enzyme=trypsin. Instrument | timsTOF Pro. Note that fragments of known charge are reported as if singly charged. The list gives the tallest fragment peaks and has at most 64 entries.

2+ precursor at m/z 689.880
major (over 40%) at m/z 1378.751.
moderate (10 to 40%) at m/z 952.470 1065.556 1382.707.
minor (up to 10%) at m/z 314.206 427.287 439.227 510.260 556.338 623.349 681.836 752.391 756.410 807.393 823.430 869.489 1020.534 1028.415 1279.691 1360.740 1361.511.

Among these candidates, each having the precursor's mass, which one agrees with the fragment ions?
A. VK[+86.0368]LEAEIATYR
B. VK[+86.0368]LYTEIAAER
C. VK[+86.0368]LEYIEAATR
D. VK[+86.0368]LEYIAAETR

Pick A, VK[+86.0368]LEAEIATYR. The b and y ion matches total 13 for A, 5 for B, 7 for C and 7 for D.

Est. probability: 0.90
Fragment ions: 314.206 = b(2), 427.287 = b(3), 439.227 = y(3), 510.260 = y(4), 556.338 = b(4), 623.349 = y(5), 752.391 = y(6), 756.410 = b(6), 823.430 = y(7), 869.489 = b(7), 952.470 = y(8), 1065.556 = y(9), 1279.691 = y(10), 1378.751 = parent